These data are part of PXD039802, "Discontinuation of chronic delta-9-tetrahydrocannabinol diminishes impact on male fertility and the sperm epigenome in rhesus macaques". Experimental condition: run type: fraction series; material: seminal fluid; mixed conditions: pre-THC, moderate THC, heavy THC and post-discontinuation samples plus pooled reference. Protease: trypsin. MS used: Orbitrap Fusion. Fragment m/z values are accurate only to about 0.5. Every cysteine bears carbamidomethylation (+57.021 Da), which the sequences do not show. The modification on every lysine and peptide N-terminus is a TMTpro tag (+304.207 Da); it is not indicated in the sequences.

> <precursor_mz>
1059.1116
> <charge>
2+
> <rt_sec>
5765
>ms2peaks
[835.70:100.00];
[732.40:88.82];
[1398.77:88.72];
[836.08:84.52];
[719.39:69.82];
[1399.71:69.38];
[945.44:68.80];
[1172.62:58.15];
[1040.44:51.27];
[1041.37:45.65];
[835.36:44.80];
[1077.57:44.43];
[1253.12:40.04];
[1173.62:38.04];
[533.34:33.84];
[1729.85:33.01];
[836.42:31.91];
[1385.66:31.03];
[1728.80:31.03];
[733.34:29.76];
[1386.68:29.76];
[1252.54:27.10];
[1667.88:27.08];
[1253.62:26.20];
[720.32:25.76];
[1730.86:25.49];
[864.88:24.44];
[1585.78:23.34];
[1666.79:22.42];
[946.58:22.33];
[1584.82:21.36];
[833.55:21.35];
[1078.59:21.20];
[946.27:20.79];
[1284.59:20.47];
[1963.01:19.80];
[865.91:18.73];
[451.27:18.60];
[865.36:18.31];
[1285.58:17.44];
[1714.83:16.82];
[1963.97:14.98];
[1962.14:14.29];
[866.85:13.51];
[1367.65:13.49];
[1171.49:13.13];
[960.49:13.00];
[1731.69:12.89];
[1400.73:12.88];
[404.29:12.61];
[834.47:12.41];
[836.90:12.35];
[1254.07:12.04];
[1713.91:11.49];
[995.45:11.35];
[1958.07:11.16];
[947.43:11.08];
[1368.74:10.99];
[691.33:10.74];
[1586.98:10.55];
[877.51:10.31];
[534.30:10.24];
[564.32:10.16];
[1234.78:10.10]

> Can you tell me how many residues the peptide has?
The peptide is 13 residues long.

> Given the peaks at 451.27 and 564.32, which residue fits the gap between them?
The step is 113.05; leucine or isoleucine (L/I) has residue mass 113.08 and matches it.

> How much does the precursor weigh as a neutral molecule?
That works out to 2116.209 Da: (m/z − 1.00728) × 2.

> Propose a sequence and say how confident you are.
#1 VEWPEPELTPAIK | 0.99

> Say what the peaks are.
m/z 404.29: b_1
m/z 451.27: y_1
m/z 533.34: b_2
m/z 534.30: b_2 iso1
m/z 564.32: y_2
m/z 691.33: a_3
m/z 719.39: b_3
m/z 720.32: b_3 iso1
m/z 732.40: y_4
m/z 733.34: y_4 iso1
m/z 833.55: y_5
m/z 834.47: y_5 iso1
m/z 945.44: b_5
m/z 946.27: b_5 iso1
m/z 946.58: y_6
m/z 947.43: y_6 iso1
m/z 1171.49: b_7
m/z 1172.62: y_8
m/z 1173.62: y_8 iso1
m/z 1284.59: b_8
m/z 1285.58: b_8 iso1
m/z 1367.65: b_9-H2O
m/z 1368.74: b_9-H2O iso1
m/z 1385.66: b_9
m/z 1386.68: b_9 iso1
m/z 1398.77: y_10
m/z 1399.71: y_10 iso1
m/z 1584.82: y_11
m/z 1585.78: y_11 iso1
m/z 1666.79: b_12
m/z 1667.88: b_12 iso1
m/z 1713.91: y_12

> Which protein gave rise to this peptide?
Claudin-23 (CLDN23, A0A5F8AEJ2), residues 206 to 218 (shared; other genes: 1).

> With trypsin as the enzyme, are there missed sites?
Missed sites: 0.